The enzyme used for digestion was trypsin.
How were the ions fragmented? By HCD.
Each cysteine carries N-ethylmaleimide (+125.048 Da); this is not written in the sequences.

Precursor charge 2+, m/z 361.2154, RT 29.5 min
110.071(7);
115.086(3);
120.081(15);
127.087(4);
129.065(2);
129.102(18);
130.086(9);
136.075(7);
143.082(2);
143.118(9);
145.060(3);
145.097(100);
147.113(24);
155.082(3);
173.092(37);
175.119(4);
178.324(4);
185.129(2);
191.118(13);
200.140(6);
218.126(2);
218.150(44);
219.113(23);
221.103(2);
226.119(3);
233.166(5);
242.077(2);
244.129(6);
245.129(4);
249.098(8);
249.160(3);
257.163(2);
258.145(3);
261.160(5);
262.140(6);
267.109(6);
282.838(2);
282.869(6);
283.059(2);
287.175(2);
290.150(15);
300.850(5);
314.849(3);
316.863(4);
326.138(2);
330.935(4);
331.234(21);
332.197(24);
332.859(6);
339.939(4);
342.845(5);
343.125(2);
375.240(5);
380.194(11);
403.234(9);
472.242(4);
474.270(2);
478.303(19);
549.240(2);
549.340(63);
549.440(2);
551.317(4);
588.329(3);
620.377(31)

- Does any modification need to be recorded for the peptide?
  None.

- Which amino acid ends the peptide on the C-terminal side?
  K, that is, lysine.

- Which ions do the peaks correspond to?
  147.113  y1
218.150  y2
331.234  y3
478.303  y4
549.340  y5
620.377  y6
173.092  b2
244.129  b3
129.102  y1-H2O
130.086  y1-NH3
200.140  y2-H2O
155.082  b2-H2O
226.119  b3-H2O
145.097  a2
115.086  int. AA-CO
143.082  int. AA
185.129  int. IA
191.118  int. AF-CO
219.113  int. AF
233.166  int. FI-CO
261.160  int. FI
290.150  int. AAF
332.197  int. AFI
403.234  int. AAFI
120.081  imm. F

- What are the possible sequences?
  TAAFIAK [high, 99%]

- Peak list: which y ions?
  y1, y2, y3, y4, y5 and y6.

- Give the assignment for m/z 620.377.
  Peak m/z 620.377 -> y6: the last 6 residues (AAFIAK), charge 1+.

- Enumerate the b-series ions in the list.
  b2 and b3.

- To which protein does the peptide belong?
  RHTO0S04e07690g1_1 (RHTO0S_04e07690g, A0A061AY60, Rhodotorula toruloides), residues 25 to 31; it is shared, with other genes numbering 2.